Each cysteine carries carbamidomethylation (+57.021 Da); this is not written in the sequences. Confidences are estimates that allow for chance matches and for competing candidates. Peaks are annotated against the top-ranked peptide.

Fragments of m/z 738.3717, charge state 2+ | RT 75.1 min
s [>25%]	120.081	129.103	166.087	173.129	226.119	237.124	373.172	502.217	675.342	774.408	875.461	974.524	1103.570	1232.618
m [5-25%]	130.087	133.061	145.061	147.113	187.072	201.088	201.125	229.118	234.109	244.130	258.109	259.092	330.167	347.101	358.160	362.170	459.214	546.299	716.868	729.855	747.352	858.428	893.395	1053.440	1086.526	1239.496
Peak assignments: y1 +K (147.113), y4 +RNE (546.299), y5 +E (675.342), y6 +V (774.408), y7 +T (875.461), y8 +V (974.524), y9 +E (1103.570), y10 +E (1232.618), b1 +[Carbamyl]-T (145.061), b2 +V (244.130), b3 +E (373.172), b4 +E (502.217), b9 (1086.526), y1-H2O (129.103), y1-NH3 (130.087), y7-NH3 (858.428), b2-H2O (226.119), parent-NH3(2+) (729.855), VT-CO internal (173.129), VT internal (201.125), VE internal (229.118), EE internal (259.092), EVT internal (330.167), VEE internal (358.160)
Proposed peptides:
#1 [Carbamyl]-TVEEVTVERNEK (high, 99%)
PTMs: carbamylation on the N-terminus
Monoisotopic mass: 1474.7264 Da
Bond coverage: 10 of 11
Protein match: Tight junction protein 1 (TJP1, Q07157)
Residues: 366-377
Residues the ladder does not order: N10-E11

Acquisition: Biological source: Homo sapiens. Recorded for this sample: strain: HEK293T; material: cells; method: Q Exactive, data-dependent MS/MS. Enzyme used for proteolysis: trypsin. MS2 fragmentation method: HCD.